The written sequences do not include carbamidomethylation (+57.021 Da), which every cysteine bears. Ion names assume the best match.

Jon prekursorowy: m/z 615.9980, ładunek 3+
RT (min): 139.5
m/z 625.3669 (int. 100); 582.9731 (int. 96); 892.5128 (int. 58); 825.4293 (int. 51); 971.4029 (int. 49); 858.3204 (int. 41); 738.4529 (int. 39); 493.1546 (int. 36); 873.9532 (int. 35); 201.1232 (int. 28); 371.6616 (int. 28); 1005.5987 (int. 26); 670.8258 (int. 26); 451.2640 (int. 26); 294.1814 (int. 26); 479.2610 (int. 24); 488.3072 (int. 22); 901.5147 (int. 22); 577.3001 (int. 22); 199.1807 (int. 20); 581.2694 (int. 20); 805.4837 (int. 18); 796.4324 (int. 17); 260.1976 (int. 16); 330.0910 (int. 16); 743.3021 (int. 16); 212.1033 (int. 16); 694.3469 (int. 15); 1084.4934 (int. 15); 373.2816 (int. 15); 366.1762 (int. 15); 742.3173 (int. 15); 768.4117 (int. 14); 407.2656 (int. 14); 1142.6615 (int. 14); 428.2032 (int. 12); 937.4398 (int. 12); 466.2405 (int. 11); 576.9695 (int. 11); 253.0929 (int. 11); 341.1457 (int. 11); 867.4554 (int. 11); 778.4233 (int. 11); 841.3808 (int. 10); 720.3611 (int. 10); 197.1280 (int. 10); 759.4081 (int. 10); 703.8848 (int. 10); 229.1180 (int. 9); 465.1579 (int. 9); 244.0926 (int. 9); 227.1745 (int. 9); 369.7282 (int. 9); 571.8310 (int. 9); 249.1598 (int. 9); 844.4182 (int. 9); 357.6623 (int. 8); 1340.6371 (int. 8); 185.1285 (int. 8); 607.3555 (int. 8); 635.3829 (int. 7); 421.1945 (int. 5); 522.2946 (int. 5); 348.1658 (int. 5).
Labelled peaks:
y2+ +FK	294.1814
y3+ +I	407.2656
y4+ +D	522.2946
y5+ +L	635.3829
y7+ +GL	805.4837
y8+ +S	892.5128
y9+ +L	1005.5987
y10+ +H	1142.6615
y10++	571.8310
y12++ +YT	703.8848
y13++ +Q[Deamidated]	768.4117
y14++ +N	825.4293
y15++ +P	873.9532
y15+++	582.9731
b2+ +VP	197.1280
b7+	841.3808
b7++	421.1945
b13++	720.3611
y13-H2O++	759.4081
b8-NH3+	937.4398
int PNQ[Deamidated]	341.1457
int PNQ[Deamidated]YTH	742.3173
Candidates, best first:
* VPNQ[Deamidated]YTHLSGLLDIFK | probable
* VPN[Deamidated]QYTHLSGLLDIFK | outside chance
The doubt is over which residue is modified.
Mods: deamidation on Q4 | Theoretical neutral mass: 1844.9673 Da | Intensity explained: 36% | Cleavages seen: 12 of 15 | Taxon: Homo sapiens | Neutral mass: 1844.972 Da

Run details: The material is from Homo sapiens. Sample conditions: run type: fraction series; material: cell lysate tryptic digest; method: 2D SCX-RP UHPLC-MS/MS, long gradients; fraction: SCX 100 mM salt step. Proteins were proteolysed with trypsin. The technique used to fragment the peptides was HCD.